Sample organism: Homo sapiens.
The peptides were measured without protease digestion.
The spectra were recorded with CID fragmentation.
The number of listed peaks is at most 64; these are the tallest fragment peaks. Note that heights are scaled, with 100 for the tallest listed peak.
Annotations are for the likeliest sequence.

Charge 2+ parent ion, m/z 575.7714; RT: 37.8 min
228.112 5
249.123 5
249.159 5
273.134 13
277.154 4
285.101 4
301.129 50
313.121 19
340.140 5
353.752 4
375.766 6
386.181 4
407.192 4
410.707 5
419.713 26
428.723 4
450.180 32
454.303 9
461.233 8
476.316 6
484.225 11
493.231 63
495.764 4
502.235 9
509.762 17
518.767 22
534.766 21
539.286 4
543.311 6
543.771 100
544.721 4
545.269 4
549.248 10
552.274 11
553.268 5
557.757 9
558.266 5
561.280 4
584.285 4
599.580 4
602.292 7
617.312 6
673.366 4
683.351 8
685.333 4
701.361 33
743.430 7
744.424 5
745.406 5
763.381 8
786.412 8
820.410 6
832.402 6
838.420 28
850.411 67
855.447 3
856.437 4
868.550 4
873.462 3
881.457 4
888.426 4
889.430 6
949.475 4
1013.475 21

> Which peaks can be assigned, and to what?
543.771: p-CH4SO++ | 850.411: y7 | 493.231: b8++ | 301.129: b2 | 701.361: b6 | 450.180: y3 | 838.420: b7 | 419.713: b7++ | 1013.475: y8 | 313.121: y2 | 273.134: a2 | 484.225: b8-H2O++ | 549.248: y4 | 763.381: y6 | 786.412: y7-CH4SO | 683.351: b6-H2O | 602.292: b5 | 820.410: b7-H2O | 832.402: y7-H2O | 410.707: b7-H2O++ | 249.123: y2-CH4SO | 285.101: int(HM[Oxidation]) | 949.475: y8-CH4SO | 673.366: a6 | 386.181: y3-CH4SO | 584.285: b5-H2O

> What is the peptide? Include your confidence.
{"HYSTLVHM[Oxidation]F": "almost certain"}